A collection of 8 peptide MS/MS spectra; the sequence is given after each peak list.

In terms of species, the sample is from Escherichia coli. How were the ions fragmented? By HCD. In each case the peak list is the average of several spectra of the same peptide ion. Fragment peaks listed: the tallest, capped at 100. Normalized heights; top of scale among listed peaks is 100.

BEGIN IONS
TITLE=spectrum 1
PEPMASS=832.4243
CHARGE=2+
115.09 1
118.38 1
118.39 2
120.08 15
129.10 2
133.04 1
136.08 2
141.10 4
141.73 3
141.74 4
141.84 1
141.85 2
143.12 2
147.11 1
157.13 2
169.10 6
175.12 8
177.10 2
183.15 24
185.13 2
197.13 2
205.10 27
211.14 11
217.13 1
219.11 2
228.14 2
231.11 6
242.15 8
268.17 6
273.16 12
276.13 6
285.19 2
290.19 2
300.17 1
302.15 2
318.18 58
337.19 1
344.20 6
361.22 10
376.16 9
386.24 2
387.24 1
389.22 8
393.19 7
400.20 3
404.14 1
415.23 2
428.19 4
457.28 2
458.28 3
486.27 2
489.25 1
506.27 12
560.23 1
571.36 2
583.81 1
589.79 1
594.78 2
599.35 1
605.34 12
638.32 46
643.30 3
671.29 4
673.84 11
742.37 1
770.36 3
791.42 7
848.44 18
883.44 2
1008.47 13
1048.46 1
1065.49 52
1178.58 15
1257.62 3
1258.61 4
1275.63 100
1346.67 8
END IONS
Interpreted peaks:
ion	m/z
y(1) +R	175.12
y(2) +W[Dioxidation]	393.19
y(3) +I	506.27
y(4) +V	605.34
y(5) +W	791.42
y(6) +G	848.44
y(7) +C[Carbamidomethyl]	1008.47
y(8) +G	1065.49
y(9) +L	1178.58
y(9)^2+	589.79
y(10) +P	1275.63
y(10)^2+	638.32
y(11) +A	1346.67
y(11)^2+	673.84
b(2) +FG	205.10
b(3) +L	318.18
b(4) +A	389.22
b(5) +P	486.27
b(6) +L	599.35
y(2)-NH3	376.16
y(3)-NH3	489.25
y(8)-NH3	1048.46
y(10)-NH3	1258.61
b(3)-H2O	300.17
a(2)	177.10
a(3)	290.19
a(4)	361.22
a(5)	458.28
a(6)	571.36
int AP-CO	141.10
int LA-CO	157.13
int AP	169.10
int PL-CO	183.15
int LA	185.13
int PL	211.14
int GLA	242.15
int PLG	268.17
int C[Carbamidomethyl]GW	404.14
int PLGC[Carbamidomethyl]	428.19
int PLGC[Carbamidomethyl]GW	671.29
Imm-F	120.08
Imm-C(cam)	133.04
Best match: FGLAPLGC[Carbamidomethyl]GWVIW[Dioxidation]R, 0.99

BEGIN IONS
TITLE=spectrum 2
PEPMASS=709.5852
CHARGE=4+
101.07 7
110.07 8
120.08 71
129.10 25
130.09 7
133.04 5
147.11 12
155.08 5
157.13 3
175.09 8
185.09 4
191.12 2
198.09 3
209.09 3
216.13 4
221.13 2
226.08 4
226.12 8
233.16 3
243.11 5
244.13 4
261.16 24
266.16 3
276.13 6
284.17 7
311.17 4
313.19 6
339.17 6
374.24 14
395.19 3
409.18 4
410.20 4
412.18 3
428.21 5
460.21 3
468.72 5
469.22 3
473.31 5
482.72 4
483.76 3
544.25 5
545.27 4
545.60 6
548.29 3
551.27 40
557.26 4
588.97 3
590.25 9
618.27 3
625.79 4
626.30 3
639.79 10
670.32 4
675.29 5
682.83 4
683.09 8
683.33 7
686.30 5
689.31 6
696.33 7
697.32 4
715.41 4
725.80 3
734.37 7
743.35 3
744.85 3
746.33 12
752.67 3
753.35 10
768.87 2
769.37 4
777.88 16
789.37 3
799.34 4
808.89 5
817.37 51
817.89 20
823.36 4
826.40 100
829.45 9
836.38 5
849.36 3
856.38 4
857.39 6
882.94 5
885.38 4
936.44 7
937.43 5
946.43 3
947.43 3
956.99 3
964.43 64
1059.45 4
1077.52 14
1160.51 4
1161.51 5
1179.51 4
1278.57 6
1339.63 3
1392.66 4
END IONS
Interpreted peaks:
ion	m/z
y(1) +K	147.11
y(2) +N	261.16
y(3) +L	374.24
y(4) +V	473.31
y(6) +NQ	715.41
y(7) +N	829.45
y(8)^2+ +H	483.76
y(9)^2+ +E	548.29
y(11) +DE	1339.63
y(11)^2+	670.32
y(12)^2+ +K	734.37
y(13)^2+ +S	777.88
y(14)^2+ +P	826.40
y(14)^3+	551.27
y(15)^2+ +I	882.94
y(15)^3+	588.97
b(3) +GAF	276.13
y(1)-H2O	129.10
y(1)-NH3	130.09
y(2)-NH3	244.13
y(13)-H2O^2+	768.87
y(13)-NH3^2+	769.37
y(14)-NH3^2+	817.89
a(2)	101.07
int PS	185.09
int SK	216.13
int NQ	243.11
int PSK	313.19
int PSKD	428.21
int SKDE	460.21
int PSKDE	557.26
int PSKDEE	686.30
Imm-H	110.07
Imm-F	120.08
Best match: GAFAM[Carbamyl]GGM[Oxidation]AAFIPSKDEEHNNQVLNK, 0.99

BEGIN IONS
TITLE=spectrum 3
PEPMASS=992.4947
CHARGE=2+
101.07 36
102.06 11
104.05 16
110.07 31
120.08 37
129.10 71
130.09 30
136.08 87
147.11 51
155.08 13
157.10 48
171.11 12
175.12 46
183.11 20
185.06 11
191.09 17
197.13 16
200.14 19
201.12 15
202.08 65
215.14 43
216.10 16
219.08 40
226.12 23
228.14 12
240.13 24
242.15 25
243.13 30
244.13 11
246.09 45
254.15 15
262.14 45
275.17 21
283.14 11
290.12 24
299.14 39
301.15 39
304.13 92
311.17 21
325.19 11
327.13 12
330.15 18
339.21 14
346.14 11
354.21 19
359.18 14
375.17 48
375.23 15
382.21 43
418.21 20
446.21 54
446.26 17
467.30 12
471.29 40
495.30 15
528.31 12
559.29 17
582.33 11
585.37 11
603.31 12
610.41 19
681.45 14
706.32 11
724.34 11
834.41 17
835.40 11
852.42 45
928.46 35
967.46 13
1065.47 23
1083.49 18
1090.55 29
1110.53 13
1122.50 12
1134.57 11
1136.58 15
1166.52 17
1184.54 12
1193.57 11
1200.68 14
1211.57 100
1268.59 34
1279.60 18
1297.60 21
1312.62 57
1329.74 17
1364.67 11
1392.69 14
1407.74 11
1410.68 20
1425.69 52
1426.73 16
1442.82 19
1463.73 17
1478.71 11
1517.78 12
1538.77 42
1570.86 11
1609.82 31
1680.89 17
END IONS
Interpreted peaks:
ion	m/z
y(1) +K	147.11
y(2) +D	262.14
y(3) +L	375.23
y(4) +A	446.26
y(8)	967.46
y(10) +PF	1211.57
y(11) +T	1312.62
y(12) +L	1425.69
y(15) +AAL	1680.89
b(2) +GV	157.10
b(3) +M[Oxidation]	304.13
b(4) +A	375.17
b(5) +A	446.21
b(6) +L	559.29
b(13)	1410.68
y(1)-NH3	130.09
y(2)-H2O	244.13
y(10)-H2O	1193.57
b(3)-CH4SO	240.13
b(4)-CH4SO	311.17
b(5)-CH4SO	382.21
b(6)-CH4SO	495.30
b(11)-CH4SO	1090.55
b(13)-H2O	1392.69
a(2)	129.10
a(5)	418.21
int M[Oxidation]AA	290.12
Imm-Q	101.07
Imm-M	104.05
Imm-F	120.08
Best match: GVM[Oxidation]AALLTPFDQQQALDK and a sodium ion in place of a proton (+21.982 Da), position not fixed by the fragments, 0.99

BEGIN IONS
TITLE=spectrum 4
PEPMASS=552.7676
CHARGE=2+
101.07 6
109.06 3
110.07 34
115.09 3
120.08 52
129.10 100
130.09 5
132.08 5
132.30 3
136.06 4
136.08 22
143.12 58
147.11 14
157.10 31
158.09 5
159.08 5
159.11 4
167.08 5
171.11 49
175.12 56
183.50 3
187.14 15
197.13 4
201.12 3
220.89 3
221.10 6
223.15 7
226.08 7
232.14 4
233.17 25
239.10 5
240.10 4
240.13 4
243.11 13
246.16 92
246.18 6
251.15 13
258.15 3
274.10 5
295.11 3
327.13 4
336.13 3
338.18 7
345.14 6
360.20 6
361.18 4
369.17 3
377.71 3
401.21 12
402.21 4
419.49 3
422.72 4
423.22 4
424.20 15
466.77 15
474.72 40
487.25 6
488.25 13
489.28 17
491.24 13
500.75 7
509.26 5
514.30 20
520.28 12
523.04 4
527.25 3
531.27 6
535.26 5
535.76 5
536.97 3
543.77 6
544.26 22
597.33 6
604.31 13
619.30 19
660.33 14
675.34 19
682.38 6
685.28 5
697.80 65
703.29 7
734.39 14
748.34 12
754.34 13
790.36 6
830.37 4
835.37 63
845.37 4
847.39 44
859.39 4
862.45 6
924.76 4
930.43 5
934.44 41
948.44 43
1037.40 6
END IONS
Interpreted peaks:
ion	m/z
y(1) +R	175.12
y(2) +A	246.16
y(3) +D	361.18
y(4) +K	489.28
y(5) +D	604.31
y(6) +A	675.34
y(6)^2+	338.18
y(7) +D	790.36
y(8) +G	847.39
y(8)^2+	424.20
y(9) +T	948.44
y(9)^2+	474.72
b(1) +[Carbamyl]-I	157.10
b(2) +T	258.15
y(1)-NH3	158.09
y(8)-NH3	830.37
b(2)-H2O	240.13
a(1)	129.10
p-H2O^2+	543.77
int TGD	274.10
int TGDA	345.14
Best match: [Carbamyl]-ITGDADKDAR, 0.99

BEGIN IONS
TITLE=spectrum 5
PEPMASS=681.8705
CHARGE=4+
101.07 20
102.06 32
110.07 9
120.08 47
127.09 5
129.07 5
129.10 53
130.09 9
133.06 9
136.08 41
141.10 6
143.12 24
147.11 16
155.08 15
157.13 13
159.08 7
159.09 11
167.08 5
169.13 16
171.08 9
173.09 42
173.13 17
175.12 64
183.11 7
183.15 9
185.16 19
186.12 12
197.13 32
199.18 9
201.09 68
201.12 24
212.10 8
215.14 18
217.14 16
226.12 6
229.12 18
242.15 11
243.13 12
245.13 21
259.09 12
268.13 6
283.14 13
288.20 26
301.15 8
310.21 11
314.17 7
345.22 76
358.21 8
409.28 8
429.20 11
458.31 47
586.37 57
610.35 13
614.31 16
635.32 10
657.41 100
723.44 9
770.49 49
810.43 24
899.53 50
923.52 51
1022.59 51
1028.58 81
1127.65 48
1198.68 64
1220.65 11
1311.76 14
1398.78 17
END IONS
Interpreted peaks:
ion	m/z
y(1) +R	175.12
y(2) +I	288.20
y(3) +G	345.22
y(4) +L	458.31
y(5) +Q	586.37
y(6) +A	657.41
y(7) +L	770.49
y(8) +E	899.53
y(9) +E	1028.58
y(10) +V	1127.65
y(11) +A	1198.68
y(12) +I	1311.76
b(2) +PV	197.13
b(3) +I	310.21
b(4) +V	409.28
a(2)	169.13
int GP-CO	127.09
int GP	155.08
int TG	159.08
int SI-CO	173.13
int SI-H2O	183.11
int SI	201.12
int GGP	212.10
int EL-CO	215.14
int VE	229.12
int QL	242.15
int EL	243.13
int EE	259.09
int ELA	314.17
int AVEE	429.20
Imm-Q	101.07
Imm-E	102.06
Best match: PVIVC[Carbamidomethyl]STGIGGPSTSIAVEELAQLGIR, 0.99

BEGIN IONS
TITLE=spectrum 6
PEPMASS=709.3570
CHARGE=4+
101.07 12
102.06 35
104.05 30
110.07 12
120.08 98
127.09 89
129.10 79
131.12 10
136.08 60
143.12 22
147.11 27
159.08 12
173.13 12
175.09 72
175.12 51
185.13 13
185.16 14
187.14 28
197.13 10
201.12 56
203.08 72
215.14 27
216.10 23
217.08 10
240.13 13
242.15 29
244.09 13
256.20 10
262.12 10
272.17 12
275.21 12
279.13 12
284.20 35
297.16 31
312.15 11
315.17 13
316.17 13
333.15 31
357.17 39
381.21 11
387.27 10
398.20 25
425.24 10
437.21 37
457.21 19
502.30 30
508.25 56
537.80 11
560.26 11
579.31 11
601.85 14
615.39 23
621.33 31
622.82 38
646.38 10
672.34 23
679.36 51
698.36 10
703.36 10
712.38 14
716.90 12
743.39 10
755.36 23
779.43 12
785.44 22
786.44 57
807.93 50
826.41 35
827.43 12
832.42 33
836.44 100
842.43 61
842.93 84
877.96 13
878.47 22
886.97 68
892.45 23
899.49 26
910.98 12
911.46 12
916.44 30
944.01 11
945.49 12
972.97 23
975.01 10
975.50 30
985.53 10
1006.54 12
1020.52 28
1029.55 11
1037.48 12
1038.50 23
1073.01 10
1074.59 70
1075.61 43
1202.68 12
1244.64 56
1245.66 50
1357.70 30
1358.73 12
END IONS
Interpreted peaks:
ion	m/z
y(1) +R	175.12
y(3) +IV	387.27
y(4) +D	502.30
y(5) +L	615.39
y(7)^2+ +AY	425.24
y(10) +PAG	1074.59
y(10)^2+	537.80
y(11) +K	1202.68
y(11)^2+	601.85
y(13)^2+ +MV	716.90
y(16)^2+ +DC[Carbamidomethyl]L	910.98
y(18)^2+ +GA	975.01
b(2) +ES	217.08
y(6)-NH3^2+	381.21
y(23)-NH3^2+	1244.64
b(3)-H2O	312.15
a(1)	102.06
Imm-Q	101.07
Imm-M	104.05
Imm-Y	136.08
y(10) isotope	1075.61
Best match: ESLLDEAQGADC[Carbamidomethyl]LMVKPAGAYLDIVR, 0.90

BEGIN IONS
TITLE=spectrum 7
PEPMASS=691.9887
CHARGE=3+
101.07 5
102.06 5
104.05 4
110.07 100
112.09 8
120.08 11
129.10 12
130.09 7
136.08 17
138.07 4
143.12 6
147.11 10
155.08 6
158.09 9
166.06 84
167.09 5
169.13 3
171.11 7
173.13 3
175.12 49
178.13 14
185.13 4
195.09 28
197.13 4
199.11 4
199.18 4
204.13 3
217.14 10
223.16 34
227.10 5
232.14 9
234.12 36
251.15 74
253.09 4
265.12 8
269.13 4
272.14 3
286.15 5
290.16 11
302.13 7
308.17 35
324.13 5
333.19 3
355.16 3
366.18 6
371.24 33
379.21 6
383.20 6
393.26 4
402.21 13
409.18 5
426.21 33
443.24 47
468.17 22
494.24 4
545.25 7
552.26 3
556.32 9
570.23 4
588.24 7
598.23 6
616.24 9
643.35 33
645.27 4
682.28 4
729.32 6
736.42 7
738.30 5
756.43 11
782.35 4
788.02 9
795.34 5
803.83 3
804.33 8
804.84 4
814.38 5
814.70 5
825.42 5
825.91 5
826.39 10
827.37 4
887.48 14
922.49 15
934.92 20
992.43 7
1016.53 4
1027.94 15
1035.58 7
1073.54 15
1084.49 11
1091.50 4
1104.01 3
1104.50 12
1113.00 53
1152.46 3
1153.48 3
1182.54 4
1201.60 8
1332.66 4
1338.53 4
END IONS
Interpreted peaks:
ion	m/z
y(1) +R	175.12
y(4) +PGN	443.24
y(5) +L	556.32
y(6) +S	643.35
y(7) +I	756.43
b(2) +IH	251.15
b(3) +G	308.17
y(1)-NH3	158.09
y(2)-NH3	272.14
y(4)-NH3	426.21
b(3)-H2O	290.16
b(11)-H2O	1153.48
a(2)	223.16
int PGN	269.13
int HGLA	379.21
Imm-Q	101.07
Imm-E	102.06
Imm-M	104.05
Imm-H	110.07
Imm-R-NH3	112.09
Best match: IHGLADCM[Oxidation]QGEM[Oxidation]ISLPGNR, 0.95

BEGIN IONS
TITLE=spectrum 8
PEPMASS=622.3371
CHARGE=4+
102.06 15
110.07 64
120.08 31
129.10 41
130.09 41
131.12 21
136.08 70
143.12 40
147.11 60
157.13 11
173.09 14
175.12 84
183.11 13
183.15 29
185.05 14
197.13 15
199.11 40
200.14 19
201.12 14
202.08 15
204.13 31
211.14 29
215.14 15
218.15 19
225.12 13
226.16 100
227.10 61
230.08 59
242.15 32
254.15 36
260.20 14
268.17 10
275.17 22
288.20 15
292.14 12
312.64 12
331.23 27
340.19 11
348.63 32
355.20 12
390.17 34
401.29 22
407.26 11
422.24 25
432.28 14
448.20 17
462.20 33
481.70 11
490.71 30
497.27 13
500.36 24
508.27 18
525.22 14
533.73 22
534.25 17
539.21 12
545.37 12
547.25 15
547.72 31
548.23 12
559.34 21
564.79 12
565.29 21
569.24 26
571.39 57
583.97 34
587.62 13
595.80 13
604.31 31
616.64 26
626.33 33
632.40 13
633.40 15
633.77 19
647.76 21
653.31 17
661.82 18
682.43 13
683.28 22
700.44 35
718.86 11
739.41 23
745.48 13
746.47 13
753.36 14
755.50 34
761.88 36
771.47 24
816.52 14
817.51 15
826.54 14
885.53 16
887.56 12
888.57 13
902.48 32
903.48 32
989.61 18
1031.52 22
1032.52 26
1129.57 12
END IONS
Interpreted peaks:
ion	m/z
y(1) +K	147.11
y(2) +I	260.20
y(3) +A	331.23
y(4) +T	432.28
y(5) +L	545.37
y(7) +PL	755.50
y(8) +A	826.54
y(11)^2+ +PGH	559.34
b(2) +IQ	242.15
y(1)-H2O	129.10
y(1)-NH3	130.09
b(2)-NH3	225.12
Imm-E	102.06
Imm-H	110.07
Imm-Y	136.08
Best match: IQVTGSEGELGIYPGHAPLLTAIK with a sodium ion in place of a proton (+21.982 Da); the site is not settled, 0.90